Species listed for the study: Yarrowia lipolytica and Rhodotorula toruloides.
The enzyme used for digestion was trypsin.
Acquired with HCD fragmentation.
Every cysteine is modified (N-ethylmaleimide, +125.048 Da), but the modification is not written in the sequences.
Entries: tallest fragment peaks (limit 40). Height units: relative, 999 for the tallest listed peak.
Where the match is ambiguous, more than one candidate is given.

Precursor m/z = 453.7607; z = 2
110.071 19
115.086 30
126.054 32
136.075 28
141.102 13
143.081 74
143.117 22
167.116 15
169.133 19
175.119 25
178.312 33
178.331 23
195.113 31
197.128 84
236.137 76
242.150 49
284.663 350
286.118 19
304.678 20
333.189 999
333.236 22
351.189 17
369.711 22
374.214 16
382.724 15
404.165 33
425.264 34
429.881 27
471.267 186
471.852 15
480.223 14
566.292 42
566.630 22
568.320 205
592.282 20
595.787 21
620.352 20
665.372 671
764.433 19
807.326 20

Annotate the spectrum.
333.19: y7^2, 665.37: y7, 284.66: y6^2, 568.32: y6, 471.27: y5, 197.13: internal VP, 236.14: y5^2, 143.08: b2, 242.15: b3, 195.11: internal PP, 115.09: a2, 175.12: y1, 764.43: y8, 169.13: internal VP-28, 374.21: y4, 382.72: y8^2, 167.12: internal PP-28

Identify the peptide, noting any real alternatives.
AAVPPPGAAR
Confidence: 0.99